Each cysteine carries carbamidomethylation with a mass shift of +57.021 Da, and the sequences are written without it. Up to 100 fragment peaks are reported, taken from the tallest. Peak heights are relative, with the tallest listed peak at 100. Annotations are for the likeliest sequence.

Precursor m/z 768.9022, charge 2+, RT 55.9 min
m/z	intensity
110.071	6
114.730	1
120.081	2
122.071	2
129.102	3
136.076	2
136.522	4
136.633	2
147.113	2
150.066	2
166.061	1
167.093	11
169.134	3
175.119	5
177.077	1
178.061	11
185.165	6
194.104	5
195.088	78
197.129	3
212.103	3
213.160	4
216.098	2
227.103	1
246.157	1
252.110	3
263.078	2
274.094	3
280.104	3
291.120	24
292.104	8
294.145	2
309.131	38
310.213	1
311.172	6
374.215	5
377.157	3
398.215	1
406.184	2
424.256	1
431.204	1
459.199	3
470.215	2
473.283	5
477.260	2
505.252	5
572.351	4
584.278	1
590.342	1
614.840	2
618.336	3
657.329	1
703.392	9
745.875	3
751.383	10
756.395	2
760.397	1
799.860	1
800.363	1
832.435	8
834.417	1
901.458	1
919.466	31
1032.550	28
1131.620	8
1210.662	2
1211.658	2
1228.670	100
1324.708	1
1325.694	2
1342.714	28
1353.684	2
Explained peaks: 110.07 imm. H | 167.09 a2 | 169.13 internal-PV-CO | 175.12 y1 | 177.08 b2-H2O | 185.17 internal-VL-CO | 195.09 b2 | 197.13 internal-PV | 212.10 internal-NP | 213.16 internal-VL | 246.16 y2 | 252.11 internal-HN | 291.12 b3-H2O | 292.10 b3-NH3 | 309.13 b3 | 310.21 internal-PVL | 311.17 internal-NPV | 374.22 y4 | 406.18 b4 | 424.26 internal-NPVL | 473.28 y5 | 477.26 a5 | 505.25 b5 | 572.35 y6 | 590.34 a6 | 614.84 y12²⁺ | 618.34 b6 | 657.33 internal-PVLSEM | 703.39 y7 | 832.44 y8 | 834.42 b8 | 901.46 y9-H2O | 919.47 y9 | 1032.55 y10 | 1131.62 y11 | 1210.66 y12-H2O | 1211.66 y12-H2O+i | 1228.67 y12 | 1324.71 y13-H2O | 1325.69 y13-NH3 | 1342.71 y13
Call: GHNPVLSEMVVGAAR
Match probability: 0.99
Alternative assignments: none
Modifications: none | Formula: C65H109N21O20S | Calculated monoisotopic mass: 1535.7878 Da | Error: +1.3 ppm | Matched intensity: 85% | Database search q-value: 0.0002 | Order taken from the database: G1-H2, G12-A13

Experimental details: Enzyme used for proteolysis: trypsin. The instrument was Orbitrap Exploris 480, and the fragmentation method was HCD.